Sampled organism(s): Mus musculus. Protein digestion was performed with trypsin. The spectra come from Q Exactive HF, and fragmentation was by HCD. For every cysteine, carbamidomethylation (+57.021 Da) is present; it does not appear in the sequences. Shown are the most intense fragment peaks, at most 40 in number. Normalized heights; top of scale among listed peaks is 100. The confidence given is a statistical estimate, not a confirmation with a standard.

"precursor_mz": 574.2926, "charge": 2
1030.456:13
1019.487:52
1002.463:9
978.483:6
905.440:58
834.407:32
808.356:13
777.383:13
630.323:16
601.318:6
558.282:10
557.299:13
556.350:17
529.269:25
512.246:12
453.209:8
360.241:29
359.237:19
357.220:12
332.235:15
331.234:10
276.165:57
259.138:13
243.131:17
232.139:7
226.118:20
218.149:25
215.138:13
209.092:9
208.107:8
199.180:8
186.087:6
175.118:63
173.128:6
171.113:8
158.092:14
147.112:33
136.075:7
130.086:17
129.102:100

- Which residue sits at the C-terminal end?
  Arginine, written R.

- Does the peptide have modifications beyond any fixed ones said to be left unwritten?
  None to report.

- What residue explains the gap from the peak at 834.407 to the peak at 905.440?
  Gap 71.033: alanine (A), residue mass 71.037.

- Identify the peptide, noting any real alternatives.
  1. KNAGFTPQER, firm

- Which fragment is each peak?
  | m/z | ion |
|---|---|
| 158.092 | y_1-17 |
| 175.118 | y_1 |
| 226.118 | b_2-17 |
| 512.246 | y_4-17 |
| 529.269 | y_4 |
| 601.318 | b_6-18 |
| 630.323 | y_5 |
| 777.383 | y_6 |
| 834.407 | y_7 |
| 905.440 | y_8 |
| 1002.463 | y_9-17 |
| 1019.487 | y_9 |

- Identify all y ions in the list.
  y1, y4, y5, y6, y7, y8 and y9.

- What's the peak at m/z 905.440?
  Identity of m/z 905.440: y_8 - the last 8 residues (AGFTPQER), charge 1+.

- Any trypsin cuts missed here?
  1: after K1.